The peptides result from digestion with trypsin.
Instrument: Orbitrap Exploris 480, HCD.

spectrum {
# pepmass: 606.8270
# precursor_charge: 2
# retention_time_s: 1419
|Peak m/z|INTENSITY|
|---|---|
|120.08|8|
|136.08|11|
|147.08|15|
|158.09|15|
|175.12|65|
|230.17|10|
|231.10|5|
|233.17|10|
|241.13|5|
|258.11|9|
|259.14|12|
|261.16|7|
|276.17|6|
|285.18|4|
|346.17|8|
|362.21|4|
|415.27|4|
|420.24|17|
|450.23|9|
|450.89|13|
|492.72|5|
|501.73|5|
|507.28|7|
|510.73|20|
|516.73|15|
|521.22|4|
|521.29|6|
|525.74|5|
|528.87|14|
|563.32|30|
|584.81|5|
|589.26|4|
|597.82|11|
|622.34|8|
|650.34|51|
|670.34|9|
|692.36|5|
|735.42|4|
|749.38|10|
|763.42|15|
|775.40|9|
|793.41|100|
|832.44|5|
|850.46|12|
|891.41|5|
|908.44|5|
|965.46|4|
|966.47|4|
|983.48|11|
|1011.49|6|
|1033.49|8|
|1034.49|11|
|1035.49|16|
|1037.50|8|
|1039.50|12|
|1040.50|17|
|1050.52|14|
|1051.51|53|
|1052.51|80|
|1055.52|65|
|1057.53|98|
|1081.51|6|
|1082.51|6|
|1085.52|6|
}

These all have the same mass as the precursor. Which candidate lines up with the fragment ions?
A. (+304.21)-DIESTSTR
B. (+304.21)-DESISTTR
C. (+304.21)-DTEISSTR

C

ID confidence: 99%
Fragment matches: 793.41 is y7 | 175.12 is y1 | 650.34 is b3 | 563.32 is y5 | 420.24 is b1 | 763.42 is b4 | 158.09 is y1-NH3 | 850.46 is b5 | 259.14 is y2-NH3 | 597.82 is precursor-H2O++ | 775.40 is y7-H2O | 450.23 is y4 | 622.34 is a3 | 346.17 is y3-NH3 | 276.17 is y2 | 521.29 is b2 | 692.36 is y6 | 832.44 is b5-H2O | 735.42 is a4